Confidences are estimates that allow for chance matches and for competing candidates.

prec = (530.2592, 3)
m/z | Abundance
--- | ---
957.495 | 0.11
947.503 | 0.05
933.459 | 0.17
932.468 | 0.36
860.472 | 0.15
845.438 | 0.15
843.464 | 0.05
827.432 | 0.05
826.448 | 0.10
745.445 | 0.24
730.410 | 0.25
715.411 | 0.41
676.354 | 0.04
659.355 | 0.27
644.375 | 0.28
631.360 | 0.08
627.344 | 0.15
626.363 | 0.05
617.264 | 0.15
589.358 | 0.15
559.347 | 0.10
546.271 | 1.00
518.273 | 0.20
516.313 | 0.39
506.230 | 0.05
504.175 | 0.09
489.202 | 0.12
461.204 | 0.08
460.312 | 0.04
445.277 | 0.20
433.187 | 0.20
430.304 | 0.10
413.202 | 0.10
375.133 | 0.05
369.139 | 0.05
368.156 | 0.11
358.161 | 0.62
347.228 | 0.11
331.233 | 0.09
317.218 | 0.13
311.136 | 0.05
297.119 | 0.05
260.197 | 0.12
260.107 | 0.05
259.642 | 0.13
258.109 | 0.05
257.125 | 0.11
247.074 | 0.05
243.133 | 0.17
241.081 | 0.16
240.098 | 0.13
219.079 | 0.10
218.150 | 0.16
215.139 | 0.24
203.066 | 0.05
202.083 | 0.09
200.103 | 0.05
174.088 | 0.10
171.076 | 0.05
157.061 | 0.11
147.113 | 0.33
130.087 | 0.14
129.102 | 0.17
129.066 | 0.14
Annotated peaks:
- 147.113: y1+
- 260.197: y2+
- 331.233: y3+
- 445.277: y4+
- 516.313: y5+
- 644.375: y6+
- 715.411: y7+
- 843.464: y8+
- 243.133: b2+
- 358.161: b3+
- 489.202: b4+
- 617.264: b5+
- 129.102: y1-H2O+
- 130.087: y1-NH3+
- 627.344: y6-NH3+
- 826.448: y8-NH3+
- 215.139: a2+
- 461.204: a4+
- 257.125: internal-ANA
- 375.133: internal-DMQ
- 504.175: internal-EDMQ
Hits:
1. LEDMQEQAQANALK	99%
Mods: none
Elemental formula: C65H109N19O25S

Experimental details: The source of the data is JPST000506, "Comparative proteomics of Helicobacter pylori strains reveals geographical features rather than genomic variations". Sample details: organism: Helicobacter pylori. Digestion was done with trypsin.